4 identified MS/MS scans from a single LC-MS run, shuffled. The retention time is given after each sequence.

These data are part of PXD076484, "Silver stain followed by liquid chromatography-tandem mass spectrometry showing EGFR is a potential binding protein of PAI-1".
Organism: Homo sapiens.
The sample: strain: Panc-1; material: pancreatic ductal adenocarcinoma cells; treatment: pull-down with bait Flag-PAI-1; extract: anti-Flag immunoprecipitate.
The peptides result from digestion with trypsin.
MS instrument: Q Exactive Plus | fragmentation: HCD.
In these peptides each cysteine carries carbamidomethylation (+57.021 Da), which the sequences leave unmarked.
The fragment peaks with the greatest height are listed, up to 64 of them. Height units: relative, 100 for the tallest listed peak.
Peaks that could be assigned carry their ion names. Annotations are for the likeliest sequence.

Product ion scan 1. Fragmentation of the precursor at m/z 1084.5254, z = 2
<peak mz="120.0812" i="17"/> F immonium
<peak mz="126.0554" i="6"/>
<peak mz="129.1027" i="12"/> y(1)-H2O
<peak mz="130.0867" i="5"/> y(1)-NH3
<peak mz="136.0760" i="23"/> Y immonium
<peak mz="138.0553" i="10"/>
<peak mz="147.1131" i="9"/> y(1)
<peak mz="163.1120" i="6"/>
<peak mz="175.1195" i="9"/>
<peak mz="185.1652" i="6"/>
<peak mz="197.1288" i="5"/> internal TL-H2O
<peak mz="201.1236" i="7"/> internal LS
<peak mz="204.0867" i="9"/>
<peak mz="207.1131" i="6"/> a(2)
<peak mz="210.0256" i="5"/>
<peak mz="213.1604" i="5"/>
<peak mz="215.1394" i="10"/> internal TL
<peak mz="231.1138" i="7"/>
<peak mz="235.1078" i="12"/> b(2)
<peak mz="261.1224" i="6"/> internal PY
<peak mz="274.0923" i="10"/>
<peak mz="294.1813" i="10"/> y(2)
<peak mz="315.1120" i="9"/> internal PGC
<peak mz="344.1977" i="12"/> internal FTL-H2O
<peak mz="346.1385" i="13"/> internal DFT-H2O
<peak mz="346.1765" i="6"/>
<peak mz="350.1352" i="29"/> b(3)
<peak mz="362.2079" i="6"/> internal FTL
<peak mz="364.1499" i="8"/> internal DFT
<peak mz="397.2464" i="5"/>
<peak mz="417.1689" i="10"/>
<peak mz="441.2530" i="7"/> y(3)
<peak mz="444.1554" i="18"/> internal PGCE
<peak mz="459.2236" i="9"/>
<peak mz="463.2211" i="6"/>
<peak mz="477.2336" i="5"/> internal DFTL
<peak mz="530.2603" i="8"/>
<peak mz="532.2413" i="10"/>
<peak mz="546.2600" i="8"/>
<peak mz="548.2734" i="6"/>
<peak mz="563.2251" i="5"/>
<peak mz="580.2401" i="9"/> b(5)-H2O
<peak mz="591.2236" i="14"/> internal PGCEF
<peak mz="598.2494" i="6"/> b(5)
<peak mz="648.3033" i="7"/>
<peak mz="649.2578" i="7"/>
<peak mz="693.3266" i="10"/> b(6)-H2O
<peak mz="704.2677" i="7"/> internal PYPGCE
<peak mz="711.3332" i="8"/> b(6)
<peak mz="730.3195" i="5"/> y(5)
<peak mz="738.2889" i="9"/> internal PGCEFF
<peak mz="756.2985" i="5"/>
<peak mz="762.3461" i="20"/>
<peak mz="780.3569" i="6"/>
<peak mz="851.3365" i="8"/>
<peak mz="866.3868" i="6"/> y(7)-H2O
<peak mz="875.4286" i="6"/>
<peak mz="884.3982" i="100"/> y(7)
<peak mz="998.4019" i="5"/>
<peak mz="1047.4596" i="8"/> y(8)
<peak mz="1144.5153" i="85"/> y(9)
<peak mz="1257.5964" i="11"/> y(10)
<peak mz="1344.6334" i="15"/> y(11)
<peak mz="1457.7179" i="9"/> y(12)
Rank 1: YADFTLLSIPYPGCEFFK
Probability: 0.99
Lower-ranked matches: none
RT (min): 38.6

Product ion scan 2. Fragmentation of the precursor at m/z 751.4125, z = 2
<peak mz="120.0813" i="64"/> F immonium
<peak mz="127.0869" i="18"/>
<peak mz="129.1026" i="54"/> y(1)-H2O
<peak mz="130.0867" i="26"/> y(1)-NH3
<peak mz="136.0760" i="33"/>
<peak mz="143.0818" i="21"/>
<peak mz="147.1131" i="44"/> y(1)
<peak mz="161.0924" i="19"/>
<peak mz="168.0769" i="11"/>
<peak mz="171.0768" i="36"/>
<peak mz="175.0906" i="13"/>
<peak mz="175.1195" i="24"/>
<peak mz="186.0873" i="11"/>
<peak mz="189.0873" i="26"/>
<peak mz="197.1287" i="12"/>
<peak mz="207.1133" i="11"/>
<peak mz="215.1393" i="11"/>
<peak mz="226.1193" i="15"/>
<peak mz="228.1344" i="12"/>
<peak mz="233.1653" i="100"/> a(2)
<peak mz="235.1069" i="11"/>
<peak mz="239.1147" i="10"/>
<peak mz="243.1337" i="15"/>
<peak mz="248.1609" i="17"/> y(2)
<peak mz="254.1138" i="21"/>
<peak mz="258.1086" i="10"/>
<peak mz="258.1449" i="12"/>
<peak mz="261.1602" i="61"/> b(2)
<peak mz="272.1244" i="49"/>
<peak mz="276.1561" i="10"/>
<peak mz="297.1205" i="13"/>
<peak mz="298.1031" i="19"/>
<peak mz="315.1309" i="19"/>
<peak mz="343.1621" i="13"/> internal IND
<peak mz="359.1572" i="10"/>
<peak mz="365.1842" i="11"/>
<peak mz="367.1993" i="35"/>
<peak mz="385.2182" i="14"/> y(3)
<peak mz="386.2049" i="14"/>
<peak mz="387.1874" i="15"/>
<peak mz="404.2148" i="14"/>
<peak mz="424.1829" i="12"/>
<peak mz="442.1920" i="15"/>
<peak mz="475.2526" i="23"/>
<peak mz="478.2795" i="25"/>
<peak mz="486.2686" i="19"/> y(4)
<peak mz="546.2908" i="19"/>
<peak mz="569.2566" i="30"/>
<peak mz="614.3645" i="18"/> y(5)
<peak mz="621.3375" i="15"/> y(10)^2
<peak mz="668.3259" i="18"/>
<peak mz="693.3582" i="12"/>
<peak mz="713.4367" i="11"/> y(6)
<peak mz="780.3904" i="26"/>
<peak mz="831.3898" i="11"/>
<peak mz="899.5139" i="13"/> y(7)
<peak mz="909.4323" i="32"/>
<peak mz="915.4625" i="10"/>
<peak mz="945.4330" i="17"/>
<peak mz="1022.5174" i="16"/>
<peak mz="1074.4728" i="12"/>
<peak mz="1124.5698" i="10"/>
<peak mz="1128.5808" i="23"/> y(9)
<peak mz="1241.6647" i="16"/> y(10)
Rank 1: FIINDWVKTHTK
Probability: 0.99
Lower-ranked matches: none
Probably co-isolated: STTSTIESFAAQEK (2+), giving b(2) 189.09, y(2) 276.16, y(3) 404.21, y(4) 475.25, y(5) 546.29, y(6) 693.36, y(7) 780.39, y(8) 909.43, y(9) 1022.52
RT (min): 19.7

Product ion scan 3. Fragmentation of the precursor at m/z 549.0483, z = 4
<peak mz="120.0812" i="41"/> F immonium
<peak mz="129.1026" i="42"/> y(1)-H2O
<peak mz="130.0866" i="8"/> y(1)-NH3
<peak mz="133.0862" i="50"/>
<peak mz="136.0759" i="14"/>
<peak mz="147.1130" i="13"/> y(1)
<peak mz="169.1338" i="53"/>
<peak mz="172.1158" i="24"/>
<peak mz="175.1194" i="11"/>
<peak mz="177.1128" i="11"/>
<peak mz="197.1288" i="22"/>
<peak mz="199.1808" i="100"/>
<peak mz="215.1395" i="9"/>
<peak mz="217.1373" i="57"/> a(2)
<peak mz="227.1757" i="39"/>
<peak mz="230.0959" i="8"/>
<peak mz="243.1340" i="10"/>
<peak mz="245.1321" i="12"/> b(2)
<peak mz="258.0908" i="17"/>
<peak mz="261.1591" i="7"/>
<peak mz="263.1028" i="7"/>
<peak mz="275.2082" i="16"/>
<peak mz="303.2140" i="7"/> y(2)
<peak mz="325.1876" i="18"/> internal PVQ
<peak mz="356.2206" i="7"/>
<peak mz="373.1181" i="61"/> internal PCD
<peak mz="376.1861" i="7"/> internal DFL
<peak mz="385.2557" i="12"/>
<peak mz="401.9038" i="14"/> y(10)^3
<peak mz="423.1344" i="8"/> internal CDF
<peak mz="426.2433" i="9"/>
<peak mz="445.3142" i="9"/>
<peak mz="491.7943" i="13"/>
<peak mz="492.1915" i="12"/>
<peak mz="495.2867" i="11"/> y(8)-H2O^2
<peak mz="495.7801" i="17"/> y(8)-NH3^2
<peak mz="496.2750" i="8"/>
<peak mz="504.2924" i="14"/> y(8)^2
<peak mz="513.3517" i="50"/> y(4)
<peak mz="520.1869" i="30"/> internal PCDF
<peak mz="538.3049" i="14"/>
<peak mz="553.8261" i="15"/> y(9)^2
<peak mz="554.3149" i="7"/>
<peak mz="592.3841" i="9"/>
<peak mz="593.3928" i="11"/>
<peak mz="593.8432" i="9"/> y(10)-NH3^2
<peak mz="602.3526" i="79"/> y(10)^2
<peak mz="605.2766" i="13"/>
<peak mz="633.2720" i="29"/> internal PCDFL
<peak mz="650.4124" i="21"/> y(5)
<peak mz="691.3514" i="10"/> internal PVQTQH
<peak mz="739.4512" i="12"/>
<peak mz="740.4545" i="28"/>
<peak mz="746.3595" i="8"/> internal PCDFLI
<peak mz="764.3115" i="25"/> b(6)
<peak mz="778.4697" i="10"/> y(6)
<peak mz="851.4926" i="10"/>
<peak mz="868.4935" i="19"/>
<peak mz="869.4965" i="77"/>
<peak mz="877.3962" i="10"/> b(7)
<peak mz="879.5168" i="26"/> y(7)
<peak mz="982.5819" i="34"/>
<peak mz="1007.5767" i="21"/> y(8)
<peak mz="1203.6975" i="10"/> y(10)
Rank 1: MIPCDFLIPVQTQHPIRK
Probability: 0.99
Lower-ranked matches: none
RT (min): 22.3

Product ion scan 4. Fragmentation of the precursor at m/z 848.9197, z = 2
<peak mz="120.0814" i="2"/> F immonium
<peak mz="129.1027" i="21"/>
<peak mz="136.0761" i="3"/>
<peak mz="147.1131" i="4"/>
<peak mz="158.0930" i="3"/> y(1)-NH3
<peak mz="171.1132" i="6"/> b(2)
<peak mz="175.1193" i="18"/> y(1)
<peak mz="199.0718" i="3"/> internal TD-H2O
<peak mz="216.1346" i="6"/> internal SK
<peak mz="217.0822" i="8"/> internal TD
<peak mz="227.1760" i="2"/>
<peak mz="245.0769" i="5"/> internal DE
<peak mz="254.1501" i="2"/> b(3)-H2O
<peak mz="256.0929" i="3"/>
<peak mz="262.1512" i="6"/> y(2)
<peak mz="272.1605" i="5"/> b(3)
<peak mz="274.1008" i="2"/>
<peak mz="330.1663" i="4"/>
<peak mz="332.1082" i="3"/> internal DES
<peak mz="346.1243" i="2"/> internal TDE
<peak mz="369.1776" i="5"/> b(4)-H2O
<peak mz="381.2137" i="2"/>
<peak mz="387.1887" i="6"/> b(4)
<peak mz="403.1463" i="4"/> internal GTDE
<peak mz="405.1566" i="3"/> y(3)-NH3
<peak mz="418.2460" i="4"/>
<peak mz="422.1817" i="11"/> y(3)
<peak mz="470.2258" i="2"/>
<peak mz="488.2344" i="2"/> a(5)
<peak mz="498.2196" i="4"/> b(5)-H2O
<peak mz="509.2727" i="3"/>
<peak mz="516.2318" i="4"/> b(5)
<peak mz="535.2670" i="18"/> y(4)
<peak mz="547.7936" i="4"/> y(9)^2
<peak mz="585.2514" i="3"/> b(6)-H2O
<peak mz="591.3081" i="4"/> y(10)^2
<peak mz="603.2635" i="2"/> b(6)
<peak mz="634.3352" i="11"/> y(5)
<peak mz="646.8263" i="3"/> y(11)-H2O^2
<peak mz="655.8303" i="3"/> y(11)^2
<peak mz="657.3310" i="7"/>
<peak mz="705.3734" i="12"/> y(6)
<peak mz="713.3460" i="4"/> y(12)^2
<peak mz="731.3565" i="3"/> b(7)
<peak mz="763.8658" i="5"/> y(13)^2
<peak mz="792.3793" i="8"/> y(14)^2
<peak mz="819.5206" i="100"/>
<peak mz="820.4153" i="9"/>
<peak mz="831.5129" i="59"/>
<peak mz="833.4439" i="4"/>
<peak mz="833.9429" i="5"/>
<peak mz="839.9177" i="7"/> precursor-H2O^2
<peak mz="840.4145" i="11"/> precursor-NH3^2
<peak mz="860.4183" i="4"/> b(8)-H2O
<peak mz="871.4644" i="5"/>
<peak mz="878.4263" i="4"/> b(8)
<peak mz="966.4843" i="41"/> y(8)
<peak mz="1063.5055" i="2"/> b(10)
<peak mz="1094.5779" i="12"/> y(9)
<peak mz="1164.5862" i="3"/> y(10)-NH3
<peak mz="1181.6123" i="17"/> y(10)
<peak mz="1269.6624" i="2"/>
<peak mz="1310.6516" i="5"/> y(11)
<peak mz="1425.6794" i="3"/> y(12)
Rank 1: LGTDESKFNAVLCSR
Probability: 0.99
Lower-ranked matches: none
RT (min): 18.2